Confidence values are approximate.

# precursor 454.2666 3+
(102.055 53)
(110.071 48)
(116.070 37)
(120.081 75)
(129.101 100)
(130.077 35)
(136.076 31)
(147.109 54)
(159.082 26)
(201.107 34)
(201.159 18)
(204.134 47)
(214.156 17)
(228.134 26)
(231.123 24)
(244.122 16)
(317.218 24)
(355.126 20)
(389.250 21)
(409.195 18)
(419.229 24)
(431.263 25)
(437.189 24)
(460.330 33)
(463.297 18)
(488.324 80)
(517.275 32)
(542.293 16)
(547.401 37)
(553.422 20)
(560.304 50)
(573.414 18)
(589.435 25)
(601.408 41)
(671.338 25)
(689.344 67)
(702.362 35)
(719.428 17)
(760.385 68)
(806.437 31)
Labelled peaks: 129.101 y1-H2O+ | 488.324 b4+ | 120.081 Imm-F | 760.385 y7+ | 689.344 y6+ | 102.055 Imm-E | 560.304 y5+ | 204.134 y2+ | 601.408 b5+ | 460.330 a4+ | 671.338 y6-H2O+ | 431.263 y4+ | 317.218 y3+ | 389.250 b3+ | 573.414 a5+ | 542.293 y5-H2O+
Interpretation: KIFVLAEENLGK [99%]
Mods: none | Chemical formula: C63H105N15O18 | Monoisotopic mass: 1359.7762 Da | Mass error: +1.3 ppm | Explained intensity: 53% | Cleavages seen: 8 of 11 | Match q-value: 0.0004 | Observed mass: 1359.778 Da | Order taken from the database: K1-F3, G11-K12

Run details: The sample was digested using trypsin.